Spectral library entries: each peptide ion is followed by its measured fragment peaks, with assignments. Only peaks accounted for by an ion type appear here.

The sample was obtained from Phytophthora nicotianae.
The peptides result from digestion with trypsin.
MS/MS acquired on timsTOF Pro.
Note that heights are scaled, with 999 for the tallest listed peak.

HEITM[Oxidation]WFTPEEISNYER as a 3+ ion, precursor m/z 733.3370
407.682 29 b(6)(2+),
522.733 27 b(8)-H2O(2+),
610.271 28 b(5)-H2O,
668.301 192 y(5),
781.384 64 y(6),
786.360 18 a(6),
814.360 129 b(6),
910.426 121 y(7),
933.436 54 a(7),
961.426 198 b(7),
1039.480 59 y(8),
1044.456 49 b(8)-H2O,
1062.474 512 b(8),
1118.511 42 y(9)-H2O,
1119.498 22 y(9)-NH3,
1136.524 999 y(9),
1237.573 256 y(10),
1617.721 21 b(13)
Estimated confidence: near certain

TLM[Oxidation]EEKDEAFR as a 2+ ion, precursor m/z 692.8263
522.272 19 y(4),
637.305 46 y(5),
683.822 17 prec-H2O(2+),
765.396 27 y(6),
894.433 26 y(7),
992.416 13 b(8),
1023.475 35 y(8),
1106.517 28 y(9)-CH4SO,
1170.512 98 y(9),
1384.646 999 prec
Estimated confidence: near certain